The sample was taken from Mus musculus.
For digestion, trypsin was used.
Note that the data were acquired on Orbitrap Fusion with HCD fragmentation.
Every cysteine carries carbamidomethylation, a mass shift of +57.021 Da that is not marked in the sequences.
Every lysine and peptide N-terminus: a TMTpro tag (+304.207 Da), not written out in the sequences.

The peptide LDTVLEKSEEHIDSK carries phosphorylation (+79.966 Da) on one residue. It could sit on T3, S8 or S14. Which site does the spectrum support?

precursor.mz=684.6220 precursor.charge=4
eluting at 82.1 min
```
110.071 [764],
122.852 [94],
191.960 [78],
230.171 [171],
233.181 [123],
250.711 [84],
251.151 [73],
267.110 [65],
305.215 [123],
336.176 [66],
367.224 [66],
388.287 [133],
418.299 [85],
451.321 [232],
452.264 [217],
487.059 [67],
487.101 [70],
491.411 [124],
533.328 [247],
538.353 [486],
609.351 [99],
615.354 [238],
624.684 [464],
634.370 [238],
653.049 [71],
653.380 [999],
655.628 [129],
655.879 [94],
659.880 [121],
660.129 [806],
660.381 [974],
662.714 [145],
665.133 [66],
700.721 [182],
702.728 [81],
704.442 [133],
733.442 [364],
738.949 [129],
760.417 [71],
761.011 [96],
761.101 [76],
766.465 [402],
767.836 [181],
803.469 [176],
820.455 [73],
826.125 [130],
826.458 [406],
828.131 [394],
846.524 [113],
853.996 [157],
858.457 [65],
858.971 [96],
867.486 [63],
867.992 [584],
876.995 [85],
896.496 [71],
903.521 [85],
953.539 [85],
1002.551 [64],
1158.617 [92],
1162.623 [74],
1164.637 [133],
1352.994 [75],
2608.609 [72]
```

Ion evidence (b(3) at 634.370, b(7)^2 at 704.442 and b(4) at 733.442) fits S8, not T3. S8 accounts for y(2) at 538.353, y(3) at 653.380 and y(4) at 766.465, which S14 cannot do. The site is S8, and the peptide is written LDTVLEKS[Phospho]EEHIDSK.

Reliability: 99%
Matched peaks: y(1) +K (451.321) | y(2) +S (538.353) | y(3) +D (653.380) | y(4) +I (766.465) | y(5) +H (903.521) | y(5)^2 (452.264) | b(1) +L (418.299) | b(2) +D (533.328) | b(3) +T (634.370) | b(4) +V (733.442) | b(5) +L (846.524) | b(7)^2 +EK (704.442) | y(10)-98^2 (896.496) | b(8)-98^2 (738.949) | b(9)-98^2 (803.469) | b(10)-98^2 (867.992) | precursor-98^4 (660.129) | int. HI (251.151) | int. EH (267.110) | imm H (110.071) | tag ion (305.215) | precursor-98^4 isotope (660.381)